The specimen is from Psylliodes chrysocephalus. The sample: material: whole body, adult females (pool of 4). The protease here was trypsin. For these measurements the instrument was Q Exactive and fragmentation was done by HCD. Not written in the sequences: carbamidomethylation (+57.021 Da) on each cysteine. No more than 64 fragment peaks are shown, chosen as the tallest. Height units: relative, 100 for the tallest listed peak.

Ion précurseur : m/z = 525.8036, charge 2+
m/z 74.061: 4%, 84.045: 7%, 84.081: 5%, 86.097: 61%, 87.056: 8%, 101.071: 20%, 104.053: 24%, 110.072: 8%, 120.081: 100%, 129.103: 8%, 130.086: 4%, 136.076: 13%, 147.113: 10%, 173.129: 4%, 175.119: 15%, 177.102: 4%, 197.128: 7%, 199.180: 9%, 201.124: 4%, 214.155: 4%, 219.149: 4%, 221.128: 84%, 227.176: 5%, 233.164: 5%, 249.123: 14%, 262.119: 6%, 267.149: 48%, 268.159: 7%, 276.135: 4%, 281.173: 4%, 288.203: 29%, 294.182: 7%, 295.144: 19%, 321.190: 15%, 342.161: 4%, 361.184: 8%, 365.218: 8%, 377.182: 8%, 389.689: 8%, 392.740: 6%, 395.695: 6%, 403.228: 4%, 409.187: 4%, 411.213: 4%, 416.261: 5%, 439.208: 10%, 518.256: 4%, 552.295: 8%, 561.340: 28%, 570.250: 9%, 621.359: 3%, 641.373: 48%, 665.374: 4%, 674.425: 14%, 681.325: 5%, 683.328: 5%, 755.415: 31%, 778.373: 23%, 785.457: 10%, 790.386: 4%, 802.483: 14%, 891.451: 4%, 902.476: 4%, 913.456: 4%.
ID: TFQLPVAFK [99%]
Modified residues: none
Formula: C52H79N11O12
Bonds covered: 6 of 8
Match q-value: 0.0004
Source protein: Proteasome activator complex subunit 4 (PSYICH_LOCUS8718, A0A9P0D161)
Residues whose order the peaks leave open: T1-F2, P5-V6
Peak annotations:
m/z 74.061: 4% = a1, 84.045: 7% = Q-NH3 immonium, 84.081: 5% = K-NH3 immonium, 86.097: 61% = L/I immonium, 87.056: 8% = ?, 101.071: 20% = Q immonium, 104.053: 24% = ?, 110.072: 8% = ?, 120.081: 100% = F immonium, 129.103: 8% = y1-H2O, 130.086: 4% = y1-NH3, 136.076: 13% = ?, 147.113: 10% = y1, 173.129: 4% = ?, 175.119: 15% = ?, 177.102: 4% = ?, 197.128: 7% = int(PV), 199.180: 9% = ?, 201.124: 4% = ?, 214.155: 4% = ?, 219.149: 4% = ?, 221.128: 84% = a2, 227.176: 5% = ?, 233.164: 5% = ?, 249.123: 14% = b2, 262.119: 6% = ?, 267.149: 48% = ?, 268.159: 7% = ?, 276.135: 4% = int(FQ), 281.173: 4% = y5²⁺, 288.203: 29% = ?, 294.182: 7% = y2, 295.144: 19% = ?, 321.190: 15% = ?, 342.161: 4% = ?, 361.184: 8% = ?, 365.218: 8% = y3, 377.182: 8% = b3, 389.689: 8% = ?, 392.740: 6% = ?, 395.695: 6% = ?, 403.228: 4% = ?, 409.187: 4% = ?, 411.213: 4% = ?, 416.261: 5% = ?, 439.208: 10% = ?, 518.256: 4% = ?, 552.295: 8% = ?, 561.340: 28% = y5, 570.250: 9% = ?, 621.359: 3% = ?, 641.373: 48% = ?, 665.374: 4% = ?, 674.425: 14% = y6, 681.325: 5% = ?, 683.328: 5% = ?, 755.415: 31% = ?, 778.373: 23% = ?, 785.457: 10% = y7-NH3, 790.386: 4% = ?, 802.483: 14% = y7, 891.451: 4% = ?, 902.476: 4% = ?, 913.456: 4% = ?.
Likely also present: FFNPQQLR (2+, m/z 525.28): y1 175.119, y2 288.203, b2 295.144, b3 409.187, y3 416.261, y5 641.373, y6 755.415